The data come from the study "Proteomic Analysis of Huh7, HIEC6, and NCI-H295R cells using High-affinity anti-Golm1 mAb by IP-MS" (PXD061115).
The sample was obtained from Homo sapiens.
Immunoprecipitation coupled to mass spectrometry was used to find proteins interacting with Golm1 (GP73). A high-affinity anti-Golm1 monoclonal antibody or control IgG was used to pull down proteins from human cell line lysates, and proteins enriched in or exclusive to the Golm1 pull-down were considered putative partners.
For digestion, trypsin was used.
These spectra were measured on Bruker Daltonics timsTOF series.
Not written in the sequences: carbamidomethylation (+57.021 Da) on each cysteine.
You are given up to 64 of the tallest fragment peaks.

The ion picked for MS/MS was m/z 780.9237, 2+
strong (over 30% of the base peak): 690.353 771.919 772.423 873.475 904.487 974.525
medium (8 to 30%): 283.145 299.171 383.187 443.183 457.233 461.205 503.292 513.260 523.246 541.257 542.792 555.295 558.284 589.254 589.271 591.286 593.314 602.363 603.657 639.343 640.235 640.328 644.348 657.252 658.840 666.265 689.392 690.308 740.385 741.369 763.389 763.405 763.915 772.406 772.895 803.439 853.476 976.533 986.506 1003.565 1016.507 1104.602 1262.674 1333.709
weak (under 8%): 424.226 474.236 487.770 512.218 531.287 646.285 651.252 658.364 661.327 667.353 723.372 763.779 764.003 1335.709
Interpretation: QVATGTVTIVCVANK
ID confidence: 0.99
PTMs: only the fixed ones
Calculated mass: 1559.8341 Da
Precursor error: -0.8 ppm
Share of listed intensity explained: 45%
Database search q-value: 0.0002
Measured neutral mass: 1559.833 Da
Peptide ends: one end was not made by the enzyme
Order not fixed by the main ion series: Q1-V2, T4-G5, C11-K15
Fragment ions: y5 at 591.286 | y6 at 690.353 | y7 at 803.439 | y8 at 904.487 | y9 at 1003.565 | y10 at 1104.602 | y12 at 1262.674 | y13 at 1333.709 | y13 2+ at 667.353 | b3 at 299.171 | b5 at 457.233 | b6 at 558.284 | y13-H2O 2+ at 658.364 | y13-NH3 2+ at 658.840 | b4-NH3 at 383.187 | b6-NH3 at 541.257 | b7-H2O at 639.343 | b7-NH3 at 640.328 | b8-H2O at 740.385 | b8-NH3 at 741.369 | b9-H2O at 853.476 | precursor-H2O 2+ at 771.919 | precursor-NH3 2+ at 772.406 | int(TIVC) at 474.236 | precursor-H2O 2+ 13C at 772.423